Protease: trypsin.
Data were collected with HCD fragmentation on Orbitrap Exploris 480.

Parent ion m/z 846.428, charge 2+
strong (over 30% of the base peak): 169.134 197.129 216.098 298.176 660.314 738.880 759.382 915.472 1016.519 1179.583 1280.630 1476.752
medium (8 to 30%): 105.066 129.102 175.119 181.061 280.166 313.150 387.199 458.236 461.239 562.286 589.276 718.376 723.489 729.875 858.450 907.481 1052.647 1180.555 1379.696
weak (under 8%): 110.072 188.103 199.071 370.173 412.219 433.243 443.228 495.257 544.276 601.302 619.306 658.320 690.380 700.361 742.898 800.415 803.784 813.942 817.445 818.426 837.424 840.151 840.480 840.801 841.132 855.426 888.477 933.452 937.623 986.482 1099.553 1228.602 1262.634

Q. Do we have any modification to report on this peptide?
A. No.

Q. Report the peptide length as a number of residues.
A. Residue count: 16.

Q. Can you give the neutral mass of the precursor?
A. It comes to 1690.841 Da, via (m/z − 1.00728) × 2.

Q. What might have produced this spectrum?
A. {"SQPVTYTGVVAMAPDR": "99%"}

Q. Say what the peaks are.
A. 169.134 [internal-PV-CO]; 175.119 [y1]; 188.103 [a2]; 197.129 [internal-PV]; 199.071 [b2-NH3]; 216.098 [b2]; 280.166 [internal-PVT-H2O]; 298.176 [internal-PVT]; 313.150 [b3]; 370.173 [y3-NH3]; 387.199 [y3]; 412.219 [b4]; 458.236 [y4]; 461.239 [internal-PVTY]; 495.257 [b5-H2O]; 562.286 [internal-PVTYT]; 589.276 [y5]; 619.306 [internal-PVTYTG]; 658.320 [b6-H2O]; 660.314 [y6]; 729.875 [y14-H2O++]; 738.880 [y14++]; 759.382 [y7]; 837.424 [precursor-H2O++]; 858.450 [y8]; 915.472 [y9]; 1016.519 [y10]; 1179.583 [y11]; 1280.630 [y12]; 1379.696 [y13]; 1476.752 [y14]

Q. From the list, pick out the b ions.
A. b2, b3 and b4.

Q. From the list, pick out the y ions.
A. y1, y3, y4, y5, y6, y7, y8, y9, y10, y11, y12, y13 and y14.